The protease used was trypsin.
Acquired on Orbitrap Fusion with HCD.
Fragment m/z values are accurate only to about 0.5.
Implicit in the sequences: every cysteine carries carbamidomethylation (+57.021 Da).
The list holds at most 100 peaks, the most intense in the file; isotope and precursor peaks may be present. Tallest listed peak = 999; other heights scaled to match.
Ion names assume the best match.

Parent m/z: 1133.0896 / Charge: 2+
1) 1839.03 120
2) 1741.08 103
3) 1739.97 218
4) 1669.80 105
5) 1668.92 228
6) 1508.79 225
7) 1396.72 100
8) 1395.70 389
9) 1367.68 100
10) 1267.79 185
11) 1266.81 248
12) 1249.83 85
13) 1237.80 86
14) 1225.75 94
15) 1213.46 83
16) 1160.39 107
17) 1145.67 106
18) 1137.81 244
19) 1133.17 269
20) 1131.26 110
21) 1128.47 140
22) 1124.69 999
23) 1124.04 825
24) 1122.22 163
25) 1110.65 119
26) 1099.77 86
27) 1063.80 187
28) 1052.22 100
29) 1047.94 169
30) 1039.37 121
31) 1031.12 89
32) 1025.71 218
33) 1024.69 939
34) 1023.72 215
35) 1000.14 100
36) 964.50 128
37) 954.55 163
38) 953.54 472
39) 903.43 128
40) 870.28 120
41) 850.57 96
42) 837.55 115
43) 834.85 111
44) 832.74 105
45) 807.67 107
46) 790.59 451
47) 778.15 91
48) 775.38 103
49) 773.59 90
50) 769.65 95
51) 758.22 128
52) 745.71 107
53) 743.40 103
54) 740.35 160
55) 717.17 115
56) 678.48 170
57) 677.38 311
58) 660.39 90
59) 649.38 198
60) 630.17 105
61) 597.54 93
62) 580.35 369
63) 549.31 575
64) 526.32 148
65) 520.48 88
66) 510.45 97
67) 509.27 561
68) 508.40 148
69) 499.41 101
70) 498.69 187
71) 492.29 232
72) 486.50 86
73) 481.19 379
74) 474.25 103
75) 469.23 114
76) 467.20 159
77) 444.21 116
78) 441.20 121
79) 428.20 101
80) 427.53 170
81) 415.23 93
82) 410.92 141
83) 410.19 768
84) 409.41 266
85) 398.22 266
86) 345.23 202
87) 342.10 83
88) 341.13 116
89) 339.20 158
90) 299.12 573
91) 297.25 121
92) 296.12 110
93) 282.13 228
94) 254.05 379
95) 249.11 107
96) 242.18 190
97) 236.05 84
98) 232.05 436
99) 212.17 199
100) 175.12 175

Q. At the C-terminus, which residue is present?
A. R, arginine.

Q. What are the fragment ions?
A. y1 (175.12); y2 (232.05); y3 (345.23); y4 (492.29); y5 (549.31); y6 (677.38); y7 (790.59); y8 (953.54); y9 (1024.69); y10 (1137.81); y11 (1266.81); y12 (1395.70); y13 (1508.79); y14 (1668.92); y15 (1739.97); y16 (1839.03); b3 (299.12); b5 (526.32); b6 (597.54); b10 (1128.47); y4-H2O (474.25); y6-NH3 (660.39); b3-NH3 (282.13); b4-NH3 (410.19); b5-H2O (508.40); b5-NH3 (509.27); b6-NH3 (580.35); b7-NH3 (740.35); b10-H2O (1110.65); prec-H2O²⁺ (1124.04); b5-NH3 13C (510.45); y6 13C (678.48); y8 13C (954.55); y9 13C (1025.71); y11 13C (1267.79); y12 13C (1396.72); y14 13C (1669.80); y15 13C (1741.08)

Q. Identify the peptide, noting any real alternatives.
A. QGLQVACLEEIAYLQGFIGR
Match confidence: 99%

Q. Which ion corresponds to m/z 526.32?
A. m/z 526.32: b5, the first 5 residues (QGLQV), charge 1+.

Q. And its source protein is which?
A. Glucose-1-phosphate thymidylyltransferase (rfbA, A0AAX3WPQ6), residues 244 to 263; number of other genes with the same peptide: 1.

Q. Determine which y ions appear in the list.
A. y1, y2, y3, y4, y5, y6, y7, y8, y9, y10, y11, y12, y13, y14, y15 and y16.

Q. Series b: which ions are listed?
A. b3, b5, b6 and b10.